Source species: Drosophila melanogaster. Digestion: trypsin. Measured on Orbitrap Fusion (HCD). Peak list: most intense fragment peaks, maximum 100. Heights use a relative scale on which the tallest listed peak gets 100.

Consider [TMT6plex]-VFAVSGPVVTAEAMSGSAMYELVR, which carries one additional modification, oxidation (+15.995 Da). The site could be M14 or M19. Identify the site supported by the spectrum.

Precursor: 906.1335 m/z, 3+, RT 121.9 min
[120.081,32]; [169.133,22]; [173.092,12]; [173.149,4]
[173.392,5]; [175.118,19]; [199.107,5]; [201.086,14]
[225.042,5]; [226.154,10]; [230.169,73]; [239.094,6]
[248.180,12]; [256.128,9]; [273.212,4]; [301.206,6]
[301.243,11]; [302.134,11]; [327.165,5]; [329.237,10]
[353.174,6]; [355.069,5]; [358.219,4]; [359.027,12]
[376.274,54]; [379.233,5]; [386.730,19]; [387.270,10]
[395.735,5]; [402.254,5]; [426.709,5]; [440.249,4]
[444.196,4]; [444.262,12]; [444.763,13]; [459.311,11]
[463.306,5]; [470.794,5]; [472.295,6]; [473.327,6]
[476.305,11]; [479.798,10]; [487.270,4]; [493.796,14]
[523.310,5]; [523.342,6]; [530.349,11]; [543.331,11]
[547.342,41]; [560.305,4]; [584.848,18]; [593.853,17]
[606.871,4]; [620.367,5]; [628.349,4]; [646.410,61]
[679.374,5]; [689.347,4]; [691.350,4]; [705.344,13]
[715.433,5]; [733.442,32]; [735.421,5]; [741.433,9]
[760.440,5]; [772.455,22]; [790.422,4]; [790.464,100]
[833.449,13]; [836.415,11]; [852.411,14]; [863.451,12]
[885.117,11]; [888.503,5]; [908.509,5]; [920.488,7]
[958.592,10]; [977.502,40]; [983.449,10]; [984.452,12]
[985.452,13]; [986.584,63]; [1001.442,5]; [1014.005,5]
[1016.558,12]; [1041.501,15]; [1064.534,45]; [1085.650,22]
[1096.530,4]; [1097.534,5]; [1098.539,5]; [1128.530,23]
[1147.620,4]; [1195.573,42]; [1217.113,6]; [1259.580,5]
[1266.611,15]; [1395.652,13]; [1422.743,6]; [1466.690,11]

y9 at 1041.501 and y10 at 1128.530 can be explained by M19 but not by M14. The residue carrying it is M19: [TMT6plex]-VFAVSGPVVTAEAMSGSAM[Oxidation]YELVR.

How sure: 99%
Fragment matches:
175.118 y1 +R
387.270 y3 +LV
679.374 y5 +YE
1041.501 y9
1128.530 y10 +S
1259.580 y11 +M
329.237 b1 +[TMT6plex]-V
476.305 b2 +F
547.342 b3 +A
646.410 b4 +V
733.442 b5 +S
790.464 b6 +G
986.584 b8 +PV
1085.650 b9 +V
833.449 y7-CH4SO
977.502 y9-CH4SO
1064.534 y10-CH4SO
1195.573 y11-CH4SO
1266.611 y12-CH4SO
1395.652 y13-CH4SO
1466.690 y14-CH4SO
715.433 b5-H2O
772.455 b6-H2O
301.243 a1
958.592 a8
302.134 TAE internal
120.081 immonium F
230.169 intact tag